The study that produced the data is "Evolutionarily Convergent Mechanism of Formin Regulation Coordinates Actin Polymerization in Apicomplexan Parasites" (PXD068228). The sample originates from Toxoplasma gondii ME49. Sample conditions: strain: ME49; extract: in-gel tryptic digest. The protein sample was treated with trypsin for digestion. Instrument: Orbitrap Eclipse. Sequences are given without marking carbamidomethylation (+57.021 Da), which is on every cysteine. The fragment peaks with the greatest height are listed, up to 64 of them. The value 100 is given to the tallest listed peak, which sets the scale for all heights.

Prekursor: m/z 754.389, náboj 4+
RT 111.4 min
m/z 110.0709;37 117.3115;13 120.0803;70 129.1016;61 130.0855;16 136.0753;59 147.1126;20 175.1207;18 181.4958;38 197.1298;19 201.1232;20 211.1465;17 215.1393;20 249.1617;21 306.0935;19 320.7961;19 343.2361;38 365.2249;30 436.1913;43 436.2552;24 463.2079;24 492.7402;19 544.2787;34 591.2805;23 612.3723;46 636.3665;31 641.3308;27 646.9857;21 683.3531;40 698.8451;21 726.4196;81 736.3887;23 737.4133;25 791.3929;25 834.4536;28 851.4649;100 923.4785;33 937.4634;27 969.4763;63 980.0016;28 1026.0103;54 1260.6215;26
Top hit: M[Oxidation]PVNHFEIYLSPHLQDLINTTVAFAK
Assignment confidence: 99%
Mods: oxidation on M1; Chemical formula: C139H212N34O39S; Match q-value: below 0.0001; Observed mass: 3013.527 Da; Order taken from the database: M1-E7, Y9-L10, P12-H13, L14-D16, T21-V22, F24-A25
Peak assignments:
m/z 110.0709;37[imm. H] 117.3115;13[unknown] 120.0803;70[imm. F] 129.1016;61[y1-H2O] 130.0855;16[y1-NH3] 136.0753;59[imm. Y] 147.1126;20[y1] 175.1207;18[unknown] 181.4958;38[unknown] 197.1298;19[PV internal] 201.1232;20[y2-NH3] 211.1465;17[unknown] 215.1393;20[unknown] 249.1617;21[unknown] 306.0935;19[unknown] 320.7961;19[unknown] 343.2361;38[unknown] 365.2249;30[y3] 436.1913;43[b7++] 436.2552;24[y4] 463.2079;24[unknown] 492.7402;19[b8++] 544.2787;34[unknown] 591.2805;23[unknown] 612.3723;46[unknown] 636.3665;31[y6] 641.3308;27[unknown] 646.9857;21[unknown] 683.3531;40[unknown] 698.8451;21[unknown] 726.4196;81[unknown] 736.3887;23[unknown] 737.4133;25[y7] 791.3929;25[b13++] 834.4536;28[y15++] 851.4649;100[y8] 923.4785;33[unknown] 937.4634;27[unknown] 969.4763;63[b16++] 980.0016;28[unknown] 1026.0103;54[b17++] 1260.6215;26[b10]